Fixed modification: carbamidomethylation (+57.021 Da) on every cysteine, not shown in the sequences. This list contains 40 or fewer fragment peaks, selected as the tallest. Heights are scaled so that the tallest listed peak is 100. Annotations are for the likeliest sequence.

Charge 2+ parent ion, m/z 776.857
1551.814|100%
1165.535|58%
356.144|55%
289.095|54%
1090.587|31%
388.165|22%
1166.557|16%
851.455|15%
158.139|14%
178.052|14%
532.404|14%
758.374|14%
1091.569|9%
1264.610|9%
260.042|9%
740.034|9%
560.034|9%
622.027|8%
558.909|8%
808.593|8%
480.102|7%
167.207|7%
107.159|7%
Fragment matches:
b2	289.10
b3	388.17
y10	1165.54
y11	1264.61
Matches:
1) CQVFEETQIGGER (60%)
2) none of these (40%)
Neutral mass: 1551.699 Da

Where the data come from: Sample species: Homo sapiens. The sample: strain: HEK293; material: nuclear extract; extract: biotinylated RNA oligonucleotide pull-down. Proteins were cut into peptides with trypsin. Spectrometer: Q Exactive. Note that fragments of known charge are reported as if singly charged.